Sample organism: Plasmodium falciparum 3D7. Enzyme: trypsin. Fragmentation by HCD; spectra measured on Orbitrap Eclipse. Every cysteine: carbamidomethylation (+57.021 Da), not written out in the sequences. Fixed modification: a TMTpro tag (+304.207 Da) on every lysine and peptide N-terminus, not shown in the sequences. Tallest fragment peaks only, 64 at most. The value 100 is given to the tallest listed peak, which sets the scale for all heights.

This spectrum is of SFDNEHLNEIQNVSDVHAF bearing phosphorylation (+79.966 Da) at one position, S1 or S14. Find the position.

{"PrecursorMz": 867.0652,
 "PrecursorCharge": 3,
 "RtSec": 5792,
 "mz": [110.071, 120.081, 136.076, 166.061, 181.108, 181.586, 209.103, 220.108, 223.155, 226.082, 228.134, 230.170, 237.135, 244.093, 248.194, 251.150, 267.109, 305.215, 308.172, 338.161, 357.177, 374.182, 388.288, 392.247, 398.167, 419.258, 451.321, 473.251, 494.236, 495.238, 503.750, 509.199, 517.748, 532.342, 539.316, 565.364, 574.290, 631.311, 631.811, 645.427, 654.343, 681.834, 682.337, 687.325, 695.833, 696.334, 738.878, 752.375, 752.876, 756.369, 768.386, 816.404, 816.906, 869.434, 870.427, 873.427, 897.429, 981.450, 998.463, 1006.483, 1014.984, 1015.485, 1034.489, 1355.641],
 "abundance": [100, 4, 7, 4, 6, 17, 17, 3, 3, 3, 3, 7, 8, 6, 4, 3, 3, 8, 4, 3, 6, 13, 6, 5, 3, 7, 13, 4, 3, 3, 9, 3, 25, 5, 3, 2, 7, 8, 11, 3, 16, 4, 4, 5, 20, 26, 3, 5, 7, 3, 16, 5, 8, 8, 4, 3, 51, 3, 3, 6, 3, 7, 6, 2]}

The modified residue is S14: SFDNEHLNEIQNVS(ph)DVHAF. b6++ at 517.748, b9++ at 695.833 and b5 at 897.429 can be matched with the modification on S14, but not with it on S1.

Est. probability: 99%
Marked peaks: 110.071: imm H, 120.081: imm F, 181.108: HA-CO internal, 209.103: HA internal, 223.155: HL-CO internal, 226.082: NE-H2O internal, 228.134: LN internal, 237.135: VH internal, 244.093: NE internal, 251.150: HL internal, 267.109: EH internal, 305.215: cleaved tag, 308.172: VHA internal, 357.177: LNE internal, 374.182: y3, 392.247: b1, 473.251: y4, 494.236: NEHL internal, 517.748: b6++, 539.316: b2, 574.290: b7++, 631.311: b8++, 631.811: b8++ isotope, 654.343: b3, 687.325: b9-NH3++, 695.833: b9++, 696.334: b9++ isotope, 752.375: b10++, 752.876: b10++ isotope, 756.369: y7-H3PO4, 768.386: b4, 816.404: b11++, 816.906: b11++ isotope, 869.434: a5, 873.427: b12++, 897.429: b5, 998.463: y9-H3PO4, 1014.984: b15-H3PO4++, 1015.485: b15-H3PO4++ isotope, 1034.489: b6